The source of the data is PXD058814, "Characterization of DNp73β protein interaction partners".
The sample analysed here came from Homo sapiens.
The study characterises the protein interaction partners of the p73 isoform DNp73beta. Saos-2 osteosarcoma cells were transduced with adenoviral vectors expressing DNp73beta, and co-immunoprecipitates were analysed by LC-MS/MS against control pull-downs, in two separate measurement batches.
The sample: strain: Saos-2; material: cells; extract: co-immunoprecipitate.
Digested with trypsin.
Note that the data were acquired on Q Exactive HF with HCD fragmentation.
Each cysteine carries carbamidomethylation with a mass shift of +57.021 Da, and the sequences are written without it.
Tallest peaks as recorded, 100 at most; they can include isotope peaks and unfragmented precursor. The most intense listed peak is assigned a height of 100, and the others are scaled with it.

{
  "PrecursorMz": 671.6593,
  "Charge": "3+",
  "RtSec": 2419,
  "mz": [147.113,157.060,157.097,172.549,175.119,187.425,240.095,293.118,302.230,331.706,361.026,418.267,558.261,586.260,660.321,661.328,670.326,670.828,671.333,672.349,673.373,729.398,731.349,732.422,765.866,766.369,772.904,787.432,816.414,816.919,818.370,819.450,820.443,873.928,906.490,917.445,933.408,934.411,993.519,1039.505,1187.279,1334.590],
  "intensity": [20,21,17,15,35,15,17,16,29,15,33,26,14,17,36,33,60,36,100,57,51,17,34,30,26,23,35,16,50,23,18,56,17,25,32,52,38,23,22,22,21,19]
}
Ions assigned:
- 147.11: y1+
- 418.27: y4+
- 732.42: y7+
- 819.45: y8+
- 906.49: y9+
- 993.52: y10+
- 660.32: b6+
- 731.35: b7+
- 933.41: b9+
- 934.41: b9+ 13C
Matches:
* KSSELDASDSSSSSNLSLAK: 90%
Theoretical neutral mass: 2011.9546 Da
Mass error: +0.7 ppm
Intensity explained: 25%
From protein: MAP/microtubule affinity-regulating kinase 3 (MARK3, P27448)
Taxon: Homo sapiens
Precursor neutral mass: 2011.956 Da
Stretches of unproven order: K1-D6, S8-D9, S14-L16, S17-A19